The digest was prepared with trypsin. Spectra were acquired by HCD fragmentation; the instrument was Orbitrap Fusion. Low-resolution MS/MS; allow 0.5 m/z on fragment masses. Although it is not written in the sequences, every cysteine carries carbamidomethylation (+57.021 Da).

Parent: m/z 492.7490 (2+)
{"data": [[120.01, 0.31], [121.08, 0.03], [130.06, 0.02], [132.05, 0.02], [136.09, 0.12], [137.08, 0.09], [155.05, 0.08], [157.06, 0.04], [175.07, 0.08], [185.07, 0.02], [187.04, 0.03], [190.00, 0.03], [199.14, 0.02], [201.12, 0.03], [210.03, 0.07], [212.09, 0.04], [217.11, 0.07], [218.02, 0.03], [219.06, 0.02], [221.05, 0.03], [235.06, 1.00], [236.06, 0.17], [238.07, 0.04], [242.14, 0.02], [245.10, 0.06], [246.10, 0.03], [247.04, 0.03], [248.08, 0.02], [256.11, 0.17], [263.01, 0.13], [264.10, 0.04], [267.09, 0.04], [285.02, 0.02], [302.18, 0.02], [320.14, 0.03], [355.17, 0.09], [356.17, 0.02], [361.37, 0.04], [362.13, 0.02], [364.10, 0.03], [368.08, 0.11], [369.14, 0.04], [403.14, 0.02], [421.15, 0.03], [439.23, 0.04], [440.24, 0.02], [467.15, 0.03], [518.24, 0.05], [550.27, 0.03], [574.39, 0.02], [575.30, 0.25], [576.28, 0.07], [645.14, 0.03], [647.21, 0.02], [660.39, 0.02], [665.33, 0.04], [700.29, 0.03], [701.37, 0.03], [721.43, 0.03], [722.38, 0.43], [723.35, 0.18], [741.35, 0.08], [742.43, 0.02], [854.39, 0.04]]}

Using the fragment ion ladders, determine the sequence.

Converting the precursor at m/z 492.7490 (2+) to neutral mass gives 983.483 Da.

Beginning at water plus a proton (19.018), read the y ions from the C-terminus:
y? 155.05: +136.03 = a gap (residues unknown)
y? 256.11: +101.06 = T
y? 355.17: +99.06 = V
y? 518.24: +163.07 = Y
y? 575.30: +57.06 = G
y? 722.38: +147.08 = F
End of the y ladder to MH+: 262.11 = a gap consistent with D + F, or D + M(+15.99), or M + M, or V + Y

Starting from a proton (1.007), the b series reads from the N-terminus:
b2 263.01: +262.00 = a gap consistent with D + F, or D + M(+15.99), or M + M, or V + Y
b4 467.15: +204.14 = a gap consistent with F + G, or G + M(+15.99)

Combined: [262.00]FGYVT[136.03]. These steps give only the mass of each gap.

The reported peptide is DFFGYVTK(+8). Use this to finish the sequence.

262.00 Da is DF, whose residues add up to 262.095.
136.03 Da is K(+8), whose residues add up to 136.109.
Calculated mass 983.484 Da; observed 983.483 Da.

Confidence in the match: 0.99
Identified fragments:
immonium F 120.01
immonium Y 136.09
y1+ 155.05
a2+ 235.06
y2-H2O+ 238.07
b2-H2O+ 245.10
y2+ 256.11
b2+ 263.01
y3+ 355.17
y3+ isotope 356.17
b4+ 467.15
y4+ 518.24
y5+ 575.30
y5+ isotope 576.28
y6+ 722.38
y6+ isotope 723.35